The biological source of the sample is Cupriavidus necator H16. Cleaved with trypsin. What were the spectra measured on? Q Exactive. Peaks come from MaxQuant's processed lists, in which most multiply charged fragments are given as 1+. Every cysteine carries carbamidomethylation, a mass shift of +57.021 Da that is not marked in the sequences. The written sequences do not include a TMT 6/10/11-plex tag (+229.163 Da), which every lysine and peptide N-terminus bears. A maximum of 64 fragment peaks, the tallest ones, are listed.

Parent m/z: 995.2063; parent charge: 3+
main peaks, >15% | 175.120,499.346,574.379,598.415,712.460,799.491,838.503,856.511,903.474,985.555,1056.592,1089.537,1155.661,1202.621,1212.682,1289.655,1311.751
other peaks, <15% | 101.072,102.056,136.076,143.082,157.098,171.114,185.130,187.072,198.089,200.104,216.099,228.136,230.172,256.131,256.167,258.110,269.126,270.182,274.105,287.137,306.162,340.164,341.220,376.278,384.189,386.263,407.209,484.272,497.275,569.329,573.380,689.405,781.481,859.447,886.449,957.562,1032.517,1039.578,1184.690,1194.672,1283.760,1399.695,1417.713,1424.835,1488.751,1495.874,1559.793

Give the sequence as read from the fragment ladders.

Precursor m/z 995.2063, charge 3+, neutral mass 2982.597 Da.

y ladder (C-terminus first), start = water + proton (19.018):
y1 175.120: +156.102 = R
y2 306.162: +131.042 = M
y3 407.209: +101.047 = T
y? 903.474: +496.265 = unidentified residues
y? 1032.517: +129.043 = E
y? 1089.537: +57.020 = G
y? 1202.621: +113.084 = L/I
y? 1289.655: +87.034 = S
y? 1417.713: +128.058 = Q
y? 1488.751: +71.038 = A
y? 1559.793: +71.042 = A
Step from the final y ion to the whole peptide (MH+): 1423.81 = unidentified residues

Take a proton (1.007) as the start and read the b series from the N-terminus:
b? 386.263: +385.256 = possibly R, or G + V, after taking off the terminal +229.16 (order not shown)
b? 499.346: +113.083 = L/I
b? 598.415: +99.069 = V
b? 712.460: +114.045 = N
b? 799.491: +87.031 = S
b? 856.511: +57.020 = G
b? 985.555: +129.044 = E
b? 1056.592: +71.037 = A
b? 1155.661: +99.069 = V
b? 1212.682: +57.021 = G
b? 1311.751: +99.069 = V
b? 1424.835: +113.084 = L/I
b? 1495.874: +71.039 = A

From these steps alone: <385.256>LVNSGEAVGVLAAQSLGE<496.265>TMR. I and L are not distinguished.

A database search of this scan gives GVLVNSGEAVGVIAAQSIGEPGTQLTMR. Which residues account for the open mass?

385.256: [TMT6plex]-GV, 385.253 by calculation
496.265: PGTQL, 496.265 by calculation
Calculated mass 2982.601 Da; observed 2982.597 Da.

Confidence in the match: very high, 99%
Interpreted peaks: 101.07: Q immonium, 102.06: E immonium, 143.08: int AA, 157.10: int VG, 171.11: int AV, 175.12: y1, 185.13: int IA, 187.07: int GE, 198.09: int QS-H2O, 200.10: int AQ, 216.10: int QS, 228.14: int AVG, 230.17: cleaved tag, 256.13: int PGT, 256.17: int VGV, 258.11: int GEA, 269.13: int AQS-H2O, 270.18: int GVI, 274.11: int SGE, 287.14: int AQS, 306.16: y2, 341.22: int GVIA, 384.19: int PGTQ, 386.26: b2, 407.21: y3, 497.28: int PGTQL, 499.35: b3, 598.42: b4, 712.46: b5, 781.48: b6-H2O, 799.49: b6, 838.50: b7-H2O, 856.51: b7, 886.45: y8-NH3, 903.47: y8, 957.56: a8, 985.56: b8, 1032.52: y9, 1056.59: b9, 1089.54: y10, 1155.66: b10, 1184.69: a11, 1194.67: b11-H2O, 1202.62: y11, 1212.68: b11, 1283.76: a12, 1289.66: y12, 1311.75: b12, 1399.70: y13-H2O, 1417.71: y13, 1424.84: b13, 1488.75: y14, 1495.87: b14, 1559.79: y15